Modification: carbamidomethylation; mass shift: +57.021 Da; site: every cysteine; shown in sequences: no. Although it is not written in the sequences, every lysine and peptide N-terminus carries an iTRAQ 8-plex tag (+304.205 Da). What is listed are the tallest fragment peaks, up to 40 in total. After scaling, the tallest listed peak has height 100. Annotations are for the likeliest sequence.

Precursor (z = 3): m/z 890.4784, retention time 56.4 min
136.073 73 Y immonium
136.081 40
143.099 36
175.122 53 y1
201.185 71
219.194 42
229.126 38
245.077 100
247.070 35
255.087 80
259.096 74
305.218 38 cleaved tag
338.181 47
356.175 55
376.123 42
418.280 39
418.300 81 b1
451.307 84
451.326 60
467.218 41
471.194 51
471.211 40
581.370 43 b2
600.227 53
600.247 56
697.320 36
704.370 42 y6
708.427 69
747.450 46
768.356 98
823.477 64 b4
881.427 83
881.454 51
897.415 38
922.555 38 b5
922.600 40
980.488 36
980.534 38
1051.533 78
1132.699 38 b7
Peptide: LYLEVPLYLQLNSDADETLR
Assignment confidence: 0.90
PTMs: only the fixed ones
Error: -5.0 ppm
Cleavages seen: 7 of 19
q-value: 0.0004
Neutral mass: 2668.413 Da

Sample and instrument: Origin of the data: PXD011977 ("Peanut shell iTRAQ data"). Species sampled: Arachis hypogaea. Recorded for this sample: run type: fraction series; material: shell; extract: high-pH reversed-phase peptide fraction; itraq channels: mixed treatment conditions. Digestion enzyme: trypsin. Instrument = TripleTOF 5600.